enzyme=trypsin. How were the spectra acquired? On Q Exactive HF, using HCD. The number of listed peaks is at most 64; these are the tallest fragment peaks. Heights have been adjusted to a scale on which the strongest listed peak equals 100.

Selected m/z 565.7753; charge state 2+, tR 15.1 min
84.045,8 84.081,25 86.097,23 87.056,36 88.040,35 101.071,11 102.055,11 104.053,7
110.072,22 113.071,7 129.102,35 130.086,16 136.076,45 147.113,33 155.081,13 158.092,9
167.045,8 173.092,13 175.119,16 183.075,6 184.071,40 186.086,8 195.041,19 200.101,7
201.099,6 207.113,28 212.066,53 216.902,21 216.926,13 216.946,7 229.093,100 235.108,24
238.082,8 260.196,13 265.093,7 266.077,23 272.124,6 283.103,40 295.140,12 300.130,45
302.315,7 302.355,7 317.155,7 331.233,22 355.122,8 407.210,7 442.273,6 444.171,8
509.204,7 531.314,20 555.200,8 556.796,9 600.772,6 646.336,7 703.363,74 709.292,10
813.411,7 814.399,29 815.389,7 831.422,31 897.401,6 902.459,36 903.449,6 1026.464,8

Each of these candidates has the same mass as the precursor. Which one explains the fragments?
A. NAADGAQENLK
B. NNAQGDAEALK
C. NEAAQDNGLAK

Final answer: B, NNAQGDAEALK.

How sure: confident, 99%
Labelled peaks: {"147.113": "y1", "260.196": "y2", "331.233": "y3", "531.314": "y5", "646.336": "y6", "703.363": "y7", "831.422": "y8", "902.459": "y9", "229.093": "b2", "300.130": "b3", "129.102": "y1-H2O", "130.086": "y1-NH3", "813.411": "y8-H2O", "814.399": "y8-NH3", "407.210": "y8-H2O(2+)", "212.066": "b2-NH3", "283.103": "b3-NH3", "87.056": "a1", "201.099": "a2", "158.092": "internal-NA-CO", "186.086": "internal-NA", "200.101": "internal-AQ", "272.124": "internal-AEA", "84.045": "imm. E-H2O", "84.081": "imm. K-NH3", "86.097": "imm. L/I", "88.040": "imm. D", "101.071": "imm. Q", "102.055": "imm. E"}